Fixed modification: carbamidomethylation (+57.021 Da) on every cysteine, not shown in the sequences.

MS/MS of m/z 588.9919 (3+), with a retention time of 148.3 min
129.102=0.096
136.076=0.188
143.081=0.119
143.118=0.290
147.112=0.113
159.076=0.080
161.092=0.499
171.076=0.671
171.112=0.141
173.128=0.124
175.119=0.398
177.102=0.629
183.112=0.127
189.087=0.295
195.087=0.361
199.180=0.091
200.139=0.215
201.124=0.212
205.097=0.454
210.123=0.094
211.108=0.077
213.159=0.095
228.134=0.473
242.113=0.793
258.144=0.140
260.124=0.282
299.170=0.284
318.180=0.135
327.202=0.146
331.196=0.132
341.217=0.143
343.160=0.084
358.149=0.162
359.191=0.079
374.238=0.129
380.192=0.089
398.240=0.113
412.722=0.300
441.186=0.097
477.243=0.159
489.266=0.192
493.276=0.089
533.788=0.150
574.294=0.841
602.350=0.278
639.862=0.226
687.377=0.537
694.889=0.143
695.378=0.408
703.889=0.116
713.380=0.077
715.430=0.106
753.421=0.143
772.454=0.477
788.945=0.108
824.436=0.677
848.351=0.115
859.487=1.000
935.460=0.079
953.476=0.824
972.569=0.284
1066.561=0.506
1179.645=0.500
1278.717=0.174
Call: TSAVQVLIEHIGNLDR (confident, 99%)
Modified residues: none
Chemical formula: C76H129N23O25
Theoretical neutral mass: 1763.9530 Da
Mass error: +0.5 ppm
Intensity explained: 67%
Termini: one end was not made by the enzyme
Residues the ladder does not order: T1-S2, G12-D15
Explained peaks: {"y5": 574.294, "y8": 953.476, "b3-H2O": 242.113, "y7": 824.436, "b2-H2O": 171.076, "y6": 687.377, "y9": 1066.561, "y10": 1179.645, "a2": 161.092, "int(VQ)": 228.134, "y12-NH3++": 695.378, "y1": 175.119, "y7++": 412.722, "b2": 189.087, "int(AV-CO)": 143.118, "int(AVQ)": 299.170, "b3": 260.124, "y11++": 639.862, "int(VQ-CO)": 200.139, "y11": 1278.717, "y8++": 477.243, "y9++": 533.788, "int(VQV)": 327.202, "y12-H2O++": 694.889, "int(QVL)": 341.217, "y13++": 753.421, "int(AV)": 171.112, "int(SAV)": 258.144, "a4": 331.196, "y12++": 703.889, "int(AVQV)": 398.240, "y14++": 788.945, "int(VL)": 213.159, "int(LIEH)": 493.276, "int(IEH)": 380.192, "int(NLD)": 343.160, "int(SA)": 159.076, "y8-H2O": 935.460, "b4": 359.191}

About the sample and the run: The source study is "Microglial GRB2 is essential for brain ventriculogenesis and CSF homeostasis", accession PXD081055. Sample from Mus musculus. The study asks how loss of the adaptor protein GRB2 in microglia affects brain development and cerebrospinal fluid homeostasis. Whole brains from control (Grb2 fl/fl) mice and hydrocephalic mice with microglia-specific Grb2 deletion (Cx3cr1-Cre Grb2 fl/fl) were compared by label-free proteomics. Recorded for this sample: material: whole brain; genotype: wild type (Grb2 fl/fl control). The protein sample was treated with trypsin for digestion. Instrument: Q Exactive Plus (fragmentation by HCD).